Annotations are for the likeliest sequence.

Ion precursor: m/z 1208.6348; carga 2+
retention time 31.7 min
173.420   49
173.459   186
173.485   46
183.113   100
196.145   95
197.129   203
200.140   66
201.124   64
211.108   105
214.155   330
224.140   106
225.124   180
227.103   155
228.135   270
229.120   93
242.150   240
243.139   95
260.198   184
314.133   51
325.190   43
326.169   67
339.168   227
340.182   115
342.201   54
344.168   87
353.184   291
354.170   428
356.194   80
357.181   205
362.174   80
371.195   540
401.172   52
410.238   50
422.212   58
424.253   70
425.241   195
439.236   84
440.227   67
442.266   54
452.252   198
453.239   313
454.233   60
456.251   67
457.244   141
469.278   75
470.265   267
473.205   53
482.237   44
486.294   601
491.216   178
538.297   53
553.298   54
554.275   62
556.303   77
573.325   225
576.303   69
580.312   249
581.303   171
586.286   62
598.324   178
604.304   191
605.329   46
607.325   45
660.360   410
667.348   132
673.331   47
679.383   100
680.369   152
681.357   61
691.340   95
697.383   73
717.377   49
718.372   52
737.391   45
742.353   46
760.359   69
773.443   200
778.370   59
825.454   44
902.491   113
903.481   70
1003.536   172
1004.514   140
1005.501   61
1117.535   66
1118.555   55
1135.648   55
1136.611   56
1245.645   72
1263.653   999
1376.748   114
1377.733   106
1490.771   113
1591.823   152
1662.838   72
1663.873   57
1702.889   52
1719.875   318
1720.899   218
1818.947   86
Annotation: 260.198: y2 +IK | 486.294: y4 +PE | 573.325: y5 +S | 660.360: y6 +S | 773.443: y7 +I | 902.491: y8 +E | 1003.536: y9 +T | 1263.653: y11 +PY | 1376.748: y12 +L | 1490.771: y13 +N | 1591.823: y14 +T | 1662.838: y15 +A | 1719.875: y16 +G | 1818.947: y17 +V | 242.150: b2 +QI | 371.195: b3 +E | 470.265: b4 +V | 598.324: b5 +Q | 697.383: b6 +V | 825.454: b8 +GA | 556.303: y5-NH3 | 1245.645: y11-H2O | 224.140: b2-H2O | 225.124: b2-NH3 | 353.184: b3-H2O | 354.170: b3-NH3 | 452.252: b4-H2O | 453.239: b4-NH3 | 580.312: b5-H2O | 581.303: b5-NH3 | 679.383: b6-H2O | 680.369: b6-NH3 | 737.391: b7-NH3 | 1136.611: b11-NH3 | 214.155: a2 | 442.266: a4 | 183.113: IS-H2O internal | 200.140: VQ-CO internal | 201.124: IS internal | 211.108: EV-H2O internal | 227.103: PE internal | 228.135: VQ internal | 229.120: EV internal | 314.133: SPE internal | 325.190: NLP internal | 342.201: IEV internal | 356.194: QVGA internal | 362.174: PYT internal | 491.216: PYTE internal | 604.304: PYTEI internal
Best candidate: QIEVQVGATNLPYTEISSPEIK, 99%
Modifications: none; Monoisotopic mass: 2415.2533 Da; Precursor error: +0.7 ppm; Share of listed intensity explained: 69%; Bond coverage: 17 of 21; Protein match: Efflux transporter, RND family, MFP subunit (HMPREF0397_1743, D5REV8); Position in protein: 322-343; Residues the ladder does not order: Q1-I2, P12-Y13, P19-E20, I21-K22

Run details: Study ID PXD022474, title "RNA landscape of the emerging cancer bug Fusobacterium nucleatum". Sample from Fusobacterium nucleatum subsp. nucleatum ATCC 23726. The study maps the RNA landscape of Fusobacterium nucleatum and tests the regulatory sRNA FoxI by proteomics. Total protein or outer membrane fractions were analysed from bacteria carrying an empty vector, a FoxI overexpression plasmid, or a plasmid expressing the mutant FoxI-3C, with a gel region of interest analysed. Recorded for this sample: strain: ATCC 23726. Proteolysis was carried out with trypsin. Tandem mass spectra were obtained on Orbitrap Fusion by means of HCD fragmentation.